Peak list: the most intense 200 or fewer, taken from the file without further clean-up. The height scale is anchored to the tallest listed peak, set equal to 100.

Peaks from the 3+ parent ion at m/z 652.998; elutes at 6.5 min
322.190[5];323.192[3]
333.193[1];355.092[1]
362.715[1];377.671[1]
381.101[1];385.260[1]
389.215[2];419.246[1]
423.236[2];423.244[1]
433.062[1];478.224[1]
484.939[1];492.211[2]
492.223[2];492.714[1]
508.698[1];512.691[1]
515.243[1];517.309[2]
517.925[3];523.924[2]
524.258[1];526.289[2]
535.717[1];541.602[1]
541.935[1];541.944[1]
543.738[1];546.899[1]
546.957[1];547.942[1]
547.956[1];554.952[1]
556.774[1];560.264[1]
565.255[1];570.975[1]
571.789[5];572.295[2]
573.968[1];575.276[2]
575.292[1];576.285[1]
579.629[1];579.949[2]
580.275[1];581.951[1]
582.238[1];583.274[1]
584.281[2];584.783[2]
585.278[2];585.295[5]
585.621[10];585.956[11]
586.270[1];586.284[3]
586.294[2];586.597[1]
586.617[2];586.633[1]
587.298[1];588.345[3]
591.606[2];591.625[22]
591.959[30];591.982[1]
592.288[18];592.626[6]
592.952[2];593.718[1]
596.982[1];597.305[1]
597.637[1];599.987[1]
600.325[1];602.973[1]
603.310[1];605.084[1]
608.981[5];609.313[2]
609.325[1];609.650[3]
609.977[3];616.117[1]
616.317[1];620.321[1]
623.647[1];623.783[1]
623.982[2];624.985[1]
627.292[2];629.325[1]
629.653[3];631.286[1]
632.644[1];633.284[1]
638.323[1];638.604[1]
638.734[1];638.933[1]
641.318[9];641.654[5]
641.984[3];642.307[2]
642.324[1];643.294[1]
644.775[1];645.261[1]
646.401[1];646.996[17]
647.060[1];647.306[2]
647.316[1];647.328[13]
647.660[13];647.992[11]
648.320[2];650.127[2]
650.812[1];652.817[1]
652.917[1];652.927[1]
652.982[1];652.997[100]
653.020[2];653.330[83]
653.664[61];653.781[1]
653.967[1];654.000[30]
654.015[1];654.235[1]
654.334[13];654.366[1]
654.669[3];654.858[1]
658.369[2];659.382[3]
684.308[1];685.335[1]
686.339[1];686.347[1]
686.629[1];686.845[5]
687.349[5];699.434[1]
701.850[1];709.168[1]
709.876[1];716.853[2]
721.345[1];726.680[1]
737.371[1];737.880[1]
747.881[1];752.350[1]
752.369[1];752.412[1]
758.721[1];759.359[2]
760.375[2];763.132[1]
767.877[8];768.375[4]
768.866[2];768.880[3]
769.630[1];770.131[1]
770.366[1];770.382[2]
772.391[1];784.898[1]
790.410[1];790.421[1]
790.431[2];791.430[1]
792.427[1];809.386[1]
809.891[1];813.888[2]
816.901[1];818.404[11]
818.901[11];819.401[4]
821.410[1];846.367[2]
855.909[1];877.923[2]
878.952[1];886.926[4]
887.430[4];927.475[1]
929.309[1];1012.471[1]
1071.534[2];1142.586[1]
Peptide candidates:
  AIHTYTQAGSHMAAKGKAN - very high
Elemental formula: C83H133N27O26S
Intensity explained: 61%
Cleavages seen: 13 of 18
Source protein: Catalase (Cat, P24270)
Position in protein: 508-526
Protein's organism: Mus musculus
Measured neutral mass: 1955.972 Da
Order taken from the database: A1-I2, G9-S10, G16-N19
Annotation: p+++ = 652.997, p+++ isotope = 653.330, p+++ 2nd isotope = 653.664, p+++ 3rd isotope = 654.000, y17+++ isotope = 591.959, y17+++ = 591.625, y17+++ 2nd isotope = 592.288, p-H2O+++ = 646.996, y16++ = 818.404, y16++ isotope = 818.901, y15++ = 767.877, y17+++ 3rd isotope = 592.626, b6 = 687.349, b3 = 322.190, y12++ = 571.789, y16++ 2nd isotope = 819.401, y15++ isotope = 768.375, y17++ isotope = 887.430, y17++ = 886.926, y7 = 659.382, y6 = 588.345, y15++ 2nd isotope = 768.880, y5 = 517.309, y12++ isotope = 572.295, b11++ isotope = 584.783, b11-H2O++ = 575.276, y11 = 1071.534, y15-NH3++ = 759.359, b4 = 423.236, y4 = 389.215, y17-H2O++ = 877.923, b11++ = 584.281, b10-H2O = 1012.471, b15++ = 784.898, y8 = 790.421, y16-H2O++ isotope = 809.891, y16-H2O++ = 809.386, p-NH3+++ = 647.316, y12 = 1142.586, y14++ = 686.347, y9 = 927.475

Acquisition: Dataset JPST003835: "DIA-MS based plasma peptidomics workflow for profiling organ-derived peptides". The sample material stems from Mus musculus. No enzymatic digestion preceded the measurement of these peptides. Instrument: timsTOF HT.